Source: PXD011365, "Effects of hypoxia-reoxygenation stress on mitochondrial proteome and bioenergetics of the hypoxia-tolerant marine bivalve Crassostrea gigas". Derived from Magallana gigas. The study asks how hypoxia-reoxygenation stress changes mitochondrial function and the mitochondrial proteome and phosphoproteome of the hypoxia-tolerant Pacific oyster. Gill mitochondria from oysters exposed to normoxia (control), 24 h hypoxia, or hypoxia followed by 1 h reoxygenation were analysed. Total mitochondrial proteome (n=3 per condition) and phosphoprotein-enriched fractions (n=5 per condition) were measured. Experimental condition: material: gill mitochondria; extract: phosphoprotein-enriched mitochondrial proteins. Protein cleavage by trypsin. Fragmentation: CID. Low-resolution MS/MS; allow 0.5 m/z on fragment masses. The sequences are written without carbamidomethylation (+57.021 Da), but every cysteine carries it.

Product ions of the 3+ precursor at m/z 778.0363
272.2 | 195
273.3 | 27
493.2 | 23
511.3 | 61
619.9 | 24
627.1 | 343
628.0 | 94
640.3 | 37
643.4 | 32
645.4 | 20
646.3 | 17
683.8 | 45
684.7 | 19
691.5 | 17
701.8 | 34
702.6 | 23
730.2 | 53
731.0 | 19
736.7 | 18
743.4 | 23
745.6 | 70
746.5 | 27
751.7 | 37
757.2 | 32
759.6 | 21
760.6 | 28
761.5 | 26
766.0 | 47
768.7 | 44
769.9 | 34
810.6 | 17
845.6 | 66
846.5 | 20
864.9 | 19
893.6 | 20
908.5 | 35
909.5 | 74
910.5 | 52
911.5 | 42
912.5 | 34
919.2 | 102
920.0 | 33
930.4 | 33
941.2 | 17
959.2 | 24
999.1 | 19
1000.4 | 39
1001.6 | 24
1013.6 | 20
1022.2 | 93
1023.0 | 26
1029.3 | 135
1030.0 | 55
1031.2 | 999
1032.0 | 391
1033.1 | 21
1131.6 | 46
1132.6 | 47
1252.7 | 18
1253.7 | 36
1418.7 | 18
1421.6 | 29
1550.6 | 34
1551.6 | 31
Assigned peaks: 1031.2 b20^2; 272.2 y2; 1029.3 y19^2; 919.2 y17^2; 1022.2 b20-18^2; 909.5 b18^2; 845.6 y16^2; 730.2 b7; 1132.6 b11-18; 1000.4 y18^2; 751.7 y14^2; 1550.6 b15; 930.4 b9; 643.4 b6; 1551.6 b15 isotope; 1421.6 b14; 893.6 y8-18
ID: SGMGYM[Oxidation]STVGYTGIEPGIKDPR, 98%
Formula: C100H158N26O34S2
Share of listed intensity explained: 49%
Cleavages seen: 11 of 21
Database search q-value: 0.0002